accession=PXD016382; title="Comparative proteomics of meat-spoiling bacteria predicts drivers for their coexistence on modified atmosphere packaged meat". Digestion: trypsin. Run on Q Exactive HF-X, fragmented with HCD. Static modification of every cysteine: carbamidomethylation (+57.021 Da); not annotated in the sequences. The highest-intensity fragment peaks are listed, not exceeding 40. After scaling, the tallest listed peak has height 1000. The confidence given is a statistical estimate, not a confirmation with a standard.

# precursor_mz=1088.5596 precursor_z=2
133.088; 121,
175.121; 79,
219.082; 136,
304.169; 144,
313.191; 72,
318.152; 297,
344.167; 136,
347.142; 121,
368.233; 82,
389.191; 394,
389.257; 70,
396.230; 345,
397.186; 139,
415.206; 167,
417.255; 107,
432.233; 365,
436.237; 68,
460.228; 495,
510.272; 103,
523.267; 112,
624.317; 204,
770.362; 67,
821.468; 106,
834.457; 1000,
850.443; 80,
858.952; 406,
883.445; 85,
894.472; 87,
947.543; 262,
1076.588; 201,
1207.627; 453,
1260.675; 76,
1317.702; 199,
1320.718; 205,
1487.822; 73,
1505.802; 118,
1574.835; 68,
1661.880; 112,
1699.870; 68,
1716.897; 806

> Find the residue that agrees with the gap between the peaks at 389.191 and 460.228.
Here the gap is 71.037, a match for alanine (A) with its residue mass of 71.037.

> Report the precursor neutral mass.
2175.105 Da. Working: subtract the proton mass 1.00728 from the m/z, then multiply by 2.

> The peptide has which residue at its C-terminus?
Arginine [R].

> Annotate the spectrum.
ion	m/z
y(1) +R	175.121
y(3) +NF	436.237
y(4) +S	523.267
y(5) +T	624.317
y(7) +PI	834.457
y(8) +L	947.543
y(9) +E	1076.588
y(10) +M	1207.627
y(11) +I	1320.718
y(13) +GQ	1505.802
y(15) +PN	1716.897
y(15) 2+	858.952
y(16) 2+ +A	894.472
b(3) +GLM[Oxidation]	318.152
b(4) +A	389.191
b(5) +A	460.228
y(15)-NH3	1699.870
y(15)-NH3 2+	850.443
b(5)-CH4SO	396.230
a(5)	432.233
int. M[Oxidation]A	219.082
int. PNGQ	397.186
int. PNGQI	510.272

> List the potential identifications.
GLM[Oxidation]AAPNGQIMELPITSNFR, probability 0.99
Further peaks fit a co-eluting peptide: FGVIVSSGIGGMNTIQEQVIK, charge 2, m/z 1089.10; its peaks: b(3) 304.169, b(4) 417.255, y(11) 1260.675, y(12) 1317.702, y(15) 1574.835, y(16) 1661.880